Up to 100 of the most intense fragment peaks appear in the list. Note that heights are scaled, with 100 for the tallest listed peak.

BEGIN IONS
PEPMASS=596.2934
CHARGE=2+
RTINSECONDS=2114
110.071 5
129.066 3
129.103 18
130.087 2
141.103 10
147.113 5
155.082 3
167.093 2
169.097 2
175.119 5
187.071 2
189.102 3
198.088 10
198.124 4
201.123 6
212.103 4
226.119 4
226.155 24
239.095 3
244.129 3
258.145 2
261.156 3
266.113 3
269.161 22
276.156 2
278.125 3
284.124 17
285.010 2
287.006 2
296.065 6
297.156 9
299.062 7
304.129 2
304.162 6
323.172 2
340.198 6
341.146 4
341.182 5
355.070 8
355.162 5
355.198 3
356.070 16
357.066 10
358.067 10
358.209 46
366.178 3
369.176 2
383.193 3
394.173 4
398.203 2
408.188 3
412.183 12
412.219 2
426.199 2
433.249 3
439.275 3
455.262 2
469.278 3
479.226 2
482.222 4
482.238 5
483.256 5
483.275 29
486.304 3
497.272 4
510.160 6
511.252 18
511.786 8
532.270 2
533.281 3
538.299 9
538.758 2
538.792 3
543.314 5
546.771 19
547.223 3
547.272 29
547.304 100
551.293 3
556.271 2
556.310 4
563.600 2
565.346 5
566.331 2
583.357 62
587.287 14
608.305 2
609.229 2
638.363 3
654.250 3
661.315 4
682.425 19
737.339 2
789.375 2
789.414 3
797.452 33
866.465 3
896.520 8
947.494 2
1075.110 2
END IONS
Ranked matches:
1. AGS[Phospho]VDVPKPNK (0.99)
PTMs: phosphorylation on S3
Chemical formula: C48H83N14O19P
Calculated mass: 1190.5697 Da
Explained intensity: 58%
Bond coverage: 9 of 10
Protein match: 28S rRNA (cytosine-C(5))-methyltransferase (Nop2, Q922K7)
Precursor neutral mass: 1190.572 Da
Residues whose order the peaks leave open: A1-G2
Peak annotations:
  147.113 y1 +K
  261.156 y2 +N
  358.209 y3 +P
  486.304 y4 +K
  583.357 y5 +P
  682.425 y6 +V
  797.452 y7 +D
  896.520 y8 +V
  129.066 b2 +AG
  296.065 b3 +S[Phospho]
  510.160 b5 +VD
  609.229 b6 +V
  129.103 y1-H2O
  130.087 y1-NH3
  244.129 y2-NH3
  340.198 y3-H2O
  341.182 y3-NH3
  469.278 y4-NH3
  566.331 y5-NH3
  483.275 y9-H3PO4²⁺
  511.786 y10-H3PO4²⁺
  198.088 b3-H3PO4
  297.156 b4-H3PO4
  412.183 b5-H3PO4
  511.252 b6-H3PO4
  608.305 b7-H3PO4
  947.494 b10-H3PO4
  547.304 precursor-H3PO4²⁺
  587.287 precursor-H2O²⁺
  212.103 PN internal
  226.155 PK internal

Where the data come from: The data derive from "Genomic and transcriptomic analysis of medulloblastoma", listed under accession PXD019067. Sample from Mus musculus. Conditions of this sample: material: cerebellar neural progenitor cells (primary culture); extract: phosphopeptides. The proteins had been digested by trypsin. The instrument in this experiment was LTQ Orbitrap Elite.